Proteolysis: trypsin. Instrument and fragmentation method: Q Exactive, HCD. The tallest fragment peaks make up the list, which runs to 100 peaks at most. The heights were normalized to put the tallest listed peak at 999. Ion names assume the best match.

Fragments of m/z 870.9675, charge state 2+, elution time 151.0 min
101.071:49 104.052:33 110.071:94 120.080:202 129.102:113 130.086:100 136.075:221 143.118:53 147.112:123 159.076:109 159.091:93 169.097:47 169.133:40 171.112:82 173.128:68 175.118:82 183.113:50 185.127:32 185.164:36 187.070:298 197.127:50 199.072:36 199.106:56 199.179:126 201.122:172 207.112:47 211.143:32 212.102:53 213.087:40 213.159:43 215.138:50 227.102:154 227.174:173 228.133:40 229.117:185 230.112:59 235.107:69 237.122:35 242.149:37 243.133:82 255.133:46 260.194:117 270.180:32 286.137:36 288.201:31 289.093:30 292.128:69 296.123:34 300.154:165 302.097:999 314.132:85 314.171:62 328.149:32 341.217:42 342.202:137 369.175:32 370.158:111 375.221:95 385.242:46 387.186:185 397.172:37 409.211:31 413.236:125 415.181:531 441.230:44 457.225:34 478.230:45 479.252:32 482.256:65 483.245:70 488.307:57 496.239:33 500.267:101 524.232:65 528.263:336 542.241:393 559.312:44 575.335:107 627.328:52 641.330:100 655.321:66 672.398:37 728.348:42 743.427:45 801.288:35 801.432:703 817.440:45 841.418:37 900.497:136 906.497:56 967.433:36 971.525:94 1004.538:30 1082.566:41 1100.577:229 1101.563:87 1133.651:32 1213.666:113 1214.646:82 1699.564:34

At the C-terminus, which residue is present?
Lysine (K).

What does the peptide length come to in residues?
Number of residues: 16.

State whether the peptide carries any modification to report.
None.

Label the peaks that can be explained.
mz,ion
129.102,y1-H2O
130.086,y1-NH3
143.118,int. AV-CO
147.112,y1
159.076,a2
169.133,int. VP-CO
171.112,int. AV
173.128,int. SL-CO
183.113,int. SL-H2O
187.070,b2
197.127,int. VP
199.106,int. PE-CO
199.179,int. LL-CO
201.122,int. SL
215.138,int. IE-CO
227.102,int. PE
227.174,int. LL
229.117,int. DL
243.133,int. IE
260.194,y2
296.123,int. PES-H2O
300.154,int. ADL
302.097,b3
314.132,int. PES
314.171,int. IEA
342.202,int. DLL
375.221,y3
387.186,a4
397.172,b4-H2O
413.236,int. ADLL
415.181,b4
488.307,y4
500.267,a5
528.263,b5
542.241,int. PESLD
575.335,y5
655.321,int. PESLDI
801.432,y7
841.418,b8
900.497,y8
971.525,y9
1082.566,y10-H2O
1100.577,y10
1213.666,y11

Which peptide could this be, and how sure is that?
DADLLIEAVPESLDIK
Conf.: high

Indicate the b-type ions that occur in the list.
b2, b3, b4, b5 and b8.